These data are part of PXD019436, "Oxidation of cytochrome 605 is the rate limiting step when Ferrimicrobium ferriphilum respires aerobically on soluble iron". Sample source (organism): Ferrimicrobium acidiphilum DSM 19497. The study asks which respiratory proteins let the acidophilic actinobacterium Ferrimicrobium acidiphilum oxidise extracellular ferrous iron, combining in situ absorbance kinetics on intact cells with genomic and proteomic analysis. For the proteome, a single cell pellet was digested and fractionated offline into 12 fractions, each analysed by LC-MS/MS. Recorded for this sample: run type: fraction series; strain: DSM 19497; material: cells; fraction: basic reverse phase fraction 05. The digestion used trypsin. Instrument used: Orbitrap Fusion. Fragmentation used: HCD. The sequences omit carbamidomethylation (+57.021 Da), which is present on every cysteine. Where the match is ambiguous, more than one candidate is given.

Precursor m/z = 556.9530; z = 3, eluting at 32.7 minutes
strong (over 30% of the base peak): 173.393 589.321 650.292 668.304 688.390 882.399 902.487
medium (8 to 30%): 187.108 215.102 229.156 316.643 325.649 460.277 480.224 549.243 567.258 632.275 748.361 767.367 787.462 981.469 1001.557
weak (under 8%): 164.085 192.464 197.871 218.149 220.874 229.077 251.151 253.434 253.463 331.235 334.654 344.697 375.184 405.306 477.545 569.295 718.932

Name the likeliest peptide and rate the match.
HLGGDSTVDVVEEIAK, confident, 99%

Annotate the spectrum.
218.149 -> y2; 331.235 -> y3; 460.277 -> y4; 589.321 -> y5; 688.390 -> y6; 344.697 -> y6++; 787.462 -> y7; 902.487 -> y8; 1001.557 -> y9; 251.151 -> b2; 480.224 -> b5; 567.258 -> b6; 668.304 -> b7; 334.654 -> b7++; 767.367 -> b8; 882.399 -> b9; 981.469 -> b10; 549.243 -> b6-H2O; 650.292 -> b7-H2O; 325.649 -> b7-H2O++; 375.184 -> b8-H2O++; 187.108 -> int(VD-CO); 215.102 -> int(VD)

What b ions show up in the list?
b2, b5, b6, b7, b8, b9 and b10.